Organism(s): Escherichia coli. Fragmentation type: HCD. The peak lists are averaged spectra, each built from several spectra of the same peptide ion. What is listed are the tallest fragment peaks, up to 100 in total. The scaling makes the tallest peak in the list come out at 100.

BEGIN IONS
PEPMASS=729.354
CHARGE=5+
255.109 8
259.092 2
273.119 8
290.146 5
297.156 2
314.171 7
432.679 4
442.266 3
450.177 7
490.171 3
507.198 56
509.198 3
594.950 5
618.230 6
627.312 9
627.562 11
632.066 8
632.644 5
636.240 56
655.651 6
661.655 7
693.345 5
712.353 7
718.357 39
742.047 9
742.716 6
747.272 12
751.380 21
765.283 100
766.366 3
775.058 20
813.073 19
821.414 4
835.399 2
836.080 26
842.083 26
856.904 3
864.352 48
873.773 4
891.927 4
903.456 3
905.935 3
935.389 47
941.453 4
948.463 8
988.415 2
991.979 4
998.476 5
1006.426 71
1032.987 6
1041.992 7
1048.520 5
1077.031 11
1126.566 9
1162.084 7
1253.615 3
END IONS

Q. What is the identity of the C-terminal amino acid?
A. R (arginine).

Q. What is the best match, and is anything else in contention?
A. AELKPETQTGMHAHHNLSLGVANSIAAVEEGC[Carbamidomethyl]DR
Probability correct: 99%

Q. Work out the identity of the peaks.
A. 259.092 = int EE, 273.119 = y2-NH3, 290.146 = y2, 314.171 = b3, 432.679 = y7^2, 442.266 = b4, 450.177 = y3, 490.171 = y4-NH3, 507.198 = y4, 594.950 = b16^3, 618.230 = y5-H2O, 632.644 = b17^3, 636.240 = y5, 661.655 = b18^3, 718.357 = b20^3, 747.272 = y6-H2O, 751.380 = b21^3, 765.283 = y6, 766.366 = b14^2, 775.058 = b22^3, 813.073 = b23^3, 842.083 = b24^3, 864.352 = y7, 891.927 = b16^2, 903.456 = b26^3, 935.389 = y8, 948.463 = b17^2, 988.415 = y9-H2O, 991.979 = b18^2, 1006.426 = y9, 1048.520 = b19^2, 1077.031 = b20^2, 1126.566 = b21^2, 1162.084 = b22^2, 1253.615 = b24-H2O^2